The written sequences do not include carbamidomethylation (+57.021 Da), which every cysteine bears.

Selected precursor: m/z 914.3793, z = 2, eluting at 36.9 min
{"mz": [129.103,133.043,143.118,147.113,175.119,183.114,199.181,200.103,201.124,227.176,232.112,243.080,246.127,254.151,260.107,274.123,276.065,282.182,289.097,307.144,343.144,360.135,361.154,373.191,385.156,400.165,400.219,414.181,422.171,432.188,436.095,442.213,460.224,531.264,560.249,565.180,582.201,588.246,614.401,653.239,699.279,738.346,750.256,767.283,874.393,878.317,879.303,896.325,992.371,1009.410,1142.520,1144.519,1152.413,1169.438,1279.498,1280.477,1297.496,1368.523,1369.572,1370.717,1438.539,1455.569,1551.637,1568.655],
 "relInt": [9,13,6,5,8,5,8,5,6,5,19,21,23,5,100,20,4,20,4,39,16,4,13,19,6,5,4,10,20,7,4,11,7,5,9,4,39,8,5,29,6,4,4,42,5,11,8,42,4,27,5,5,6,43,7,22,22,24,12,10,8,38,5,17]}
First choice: VCLSAQCIENACDCK
Confidence in the match: 99%
Calculated mass: 1826.7420 Da | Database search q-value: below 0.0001 | Order not fixed by the main ion series: V1-C2
What each peak is: 147.113 is y1 | 307.144 is y2 | 422.171 is y3 | 582.201 is y4 | 653.239 is y5 | 767.283 is y6 | 896.325 is y7 | 1009.410 is y8 | 1169.438 is y9 | 1297.496 is y10 | 1455.569 is y12 | 1568.655 is y13 | 260.107 is b2 | 373.191 is b3 | 460.224 is b4 | 531.264 is b5 | 129.103 is y1-H2O | 565.180 is y4-NH3 | 750.256 is y6-NH3 | 878.317 is y7-H2O | 879.303 is y7-NH3 | 1152.413 is y9-NH3 | 1279.498 is y10-H2O | 1280.477 is y10-NH3 | 1438.539 is y12-NH3 | 1551.637 is y13-NH3 | 442.213 is b4-H2O | 232.112 is a2 | 183.114 is LS-H2O internal | 200.103 is AQ internal | 201.124 is LS internal | 246.127 is CL-CO internal | 274.123 is CL internal | 276.065 is CD internal | 289.097 is QC internal | 343.144 is CLS-H2O internal | 360.135 is AQC internal | 361.154 is CLS internal | 400.219 is LSAQ internal | 436.095 is CDC internal | 133.043 is immonium C(cam)

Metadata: Proteins were proteolysed with trypsin. Tandem mass spectra were obtained by HCD.